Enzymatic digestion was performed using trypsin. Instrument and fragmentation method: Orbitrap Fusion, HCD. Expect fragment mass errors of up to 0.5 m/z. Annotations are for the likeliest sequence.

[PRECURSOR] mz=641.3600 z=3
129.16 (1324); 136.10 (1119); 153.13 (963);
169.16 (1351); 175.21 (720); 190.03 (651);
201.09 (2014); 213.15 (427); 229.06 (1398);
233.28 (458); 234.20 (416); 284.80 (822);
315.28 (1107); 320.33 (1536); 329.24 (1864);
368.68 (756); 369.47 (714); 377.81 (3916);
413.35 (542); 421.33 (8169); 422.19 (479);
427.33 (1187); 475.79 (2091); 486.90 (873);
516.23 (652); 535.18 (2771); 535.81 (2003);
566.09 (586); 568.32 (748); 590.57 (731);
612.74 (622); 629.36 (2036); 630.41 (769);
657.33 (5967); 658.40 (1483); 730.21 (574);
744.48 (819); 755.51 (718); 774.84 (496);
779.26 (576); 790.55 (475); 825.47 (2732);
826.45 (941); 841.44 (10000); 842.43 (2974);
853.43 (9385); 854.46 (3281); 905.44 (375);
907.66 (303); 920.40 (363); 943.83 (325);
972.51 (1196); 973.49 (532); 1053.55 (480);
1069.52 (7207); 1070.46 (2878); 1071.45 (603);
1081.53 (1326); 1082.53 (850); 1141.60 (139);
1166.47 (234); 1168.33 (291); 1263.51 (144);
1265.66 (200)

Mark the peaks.
175.21 = y1, 516.23 = y4, 629.36 = y5, 315.28 = y5 2+, 744.48 = y6, 841.44 = y7, 421.33 = y7 2+, 972.51 = y8, 486.90 = y8 2+, 1069.52 = y9, 535.18 = y9 2+, 1265.66 = y11, 657.33 = b6, 377.81 = b7 2+, 853.43 = b8, 427.33 = b8 2+, 475.79 = b9 2+, 1081.53 = b10, 568.32 = b5-H2O, 284.80 = b5-H2O 2+, 320.33 = b6-H2O 2+, 329.24 = b6 2+ or a3, 630.41 = y5 M+1, 658.40 = b6 M+1, 842.43 = y7 M+1, 854.46 = b8 M+1, 973.49 = y8 M+1, 1070.46 = y9 M+1, 1082.53 = b10 M+1

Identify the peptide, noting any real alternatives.
SRLQTAPVPMPDLKNVR (98%)

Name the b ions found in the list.
b6, b7, b8, b9 and b10.

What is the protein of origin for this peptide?
Microtubule-associated protein tau (Mapt, P10637), residues 533 to 549.